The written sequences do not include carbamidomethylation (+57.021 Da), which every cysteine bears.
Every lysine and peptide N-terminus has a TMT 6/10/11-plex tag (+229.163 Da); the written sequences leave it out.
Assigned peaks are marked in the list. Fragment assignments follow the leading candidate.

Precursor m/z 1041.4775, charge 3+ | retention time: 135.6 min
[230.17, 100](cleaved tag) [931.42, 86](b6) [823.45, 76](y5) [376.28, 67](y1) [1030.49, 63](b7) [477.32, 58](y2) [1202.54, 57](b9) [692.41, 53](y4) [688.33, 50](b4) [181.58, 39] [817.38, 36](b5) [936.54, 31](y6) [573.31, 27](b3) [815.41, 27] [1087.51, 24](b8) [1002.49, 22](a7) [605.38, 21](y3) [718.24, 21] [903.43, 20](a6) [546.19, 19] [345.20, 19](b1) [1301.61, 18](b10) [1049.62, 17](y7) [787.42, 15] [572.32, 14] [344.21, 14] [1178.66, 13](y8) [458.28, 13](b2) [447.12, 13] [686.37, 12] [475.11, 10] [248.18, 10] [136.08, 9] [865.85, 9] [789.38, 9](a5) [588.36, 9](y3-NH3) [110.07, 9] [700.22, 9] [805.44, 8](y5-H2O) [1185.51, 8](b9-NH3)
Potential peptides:
1) DLDDENVGDVS(ph)M(ox)DDVELIMSQTK (confident, 99%)
Theoretical neutral mass: 3121.4126 Da
Share of listed intensity explained: 80%
Backbone bonds with an ion: 18 of 22
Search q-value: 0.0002
From protein: Nascent polypeptide-associated complex subunit alpha, putative (PF3D7_0621800, C6KT55)
Protein positions: 136-158
Organism: Plasmodium falciparum

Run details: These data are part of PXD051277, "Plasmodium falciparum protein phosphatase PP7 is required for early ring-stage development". Species of origin: Plasmodium falciparum 3D7. Digestion was done with trypsin. Peptides were fragmented with HCD and the spectra were recorded on Orbitrap Eclipse.